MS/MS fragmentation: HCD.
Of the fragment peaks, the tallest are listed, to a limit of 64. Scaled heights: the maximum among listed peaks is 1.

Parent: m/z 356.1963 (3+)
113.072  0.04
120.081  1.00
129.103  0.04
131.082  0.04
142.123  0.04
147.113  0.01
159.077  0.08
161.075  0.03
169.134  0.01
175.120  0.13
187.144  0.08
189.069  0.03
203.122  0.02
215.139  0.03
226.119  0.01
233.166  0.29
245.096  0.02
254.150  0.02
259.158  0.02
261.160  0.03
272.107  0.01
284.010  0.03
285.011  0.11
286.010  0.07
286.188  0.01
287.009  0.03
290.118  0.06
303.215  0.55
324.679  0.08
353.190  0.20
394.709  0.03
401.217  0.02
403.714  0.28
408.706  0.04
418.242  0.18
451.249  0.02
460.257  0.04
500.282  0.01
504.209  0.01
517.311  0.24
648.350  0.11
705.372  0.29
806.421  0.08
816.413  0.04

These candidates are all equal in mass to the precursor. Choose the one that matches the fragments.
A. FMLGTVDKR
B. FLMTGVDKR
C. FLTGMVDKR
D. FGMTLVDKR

Chosen: C (FLTGMVDKR). Matches (b and y ions) = 6 for A, 9 for B, 13 for C and 6 for D.

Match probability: 0.99
Marked peaks:
F immonium 120.081
int TG-CO 131.082
int TG 159.077
int GM-CO 161.075
y1 175.120
int LT-CO 187.144
int GM 189.069
int LT 215.139
a2 233.166
y4(2+) 259.158
b2 261.160
int TGM-H2O 272.107
y2-NH3 286.188
int TGM 290.118
y2 303.215
y5(2+) 324.679
y6(2+) 353.190
y7-H2O(2+) 394.709
b4-H2O 401.217
y7(2+) 403.714
y3 418.242
y8-H2O(2+) 451.249
y8(2+) 460.257
y4-NH3 500.282
y4 517.311
y5 648.350
y6 705.372
y7 806.421